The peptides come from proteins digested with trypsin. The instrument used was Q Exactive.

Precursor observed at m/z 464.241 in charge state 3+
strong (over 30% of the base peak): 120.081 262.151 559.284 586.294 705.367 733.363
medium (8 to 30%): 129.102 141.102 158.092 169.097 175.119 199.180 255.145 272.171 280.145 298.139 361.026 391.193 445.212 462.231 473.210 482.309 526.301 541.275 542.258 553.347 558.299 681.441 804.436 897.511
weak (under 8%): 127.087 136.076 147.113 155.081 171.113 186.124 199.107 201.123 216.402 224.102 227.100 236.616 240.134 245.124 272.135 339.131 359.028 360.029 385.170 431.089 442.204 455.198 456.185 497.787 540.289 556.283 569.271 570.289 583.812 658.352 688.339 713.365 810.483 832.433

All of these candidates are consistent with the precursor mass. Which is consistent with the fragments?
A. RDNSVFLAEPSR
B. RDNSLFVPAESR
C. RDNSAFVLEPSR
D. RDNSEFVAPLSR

Option B. A count of matched b and y ions gives 7 for A, 12 for B, 4 for C and 5 for D.

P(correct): 0.99
Assigned peaks:
175.119 y1
262.151 y2
391.193 y3
462.231 y4
559.284 y5
280.145 y5++
658.352 y6
272.135 b2
473.210 b4
586.294 b5
733.363 b6
832.433 b7
158.092 y1-NH3
245.124 y2-NH3
541.275 y5-H2O
542.258 y5-NH3
455.198 b4-H2O
456.185 b4-NH3
569.271 b5-NH3
556.283 b10-H2O++
445.212 a4
558.299 a5
705.367 a6
804.436 a7
141.102 internal-PA-CO
169.097 internal-PA
201.123 internal-SL
298.139 internal-PAE
385.170 internal-PAES
120.081 Imm-F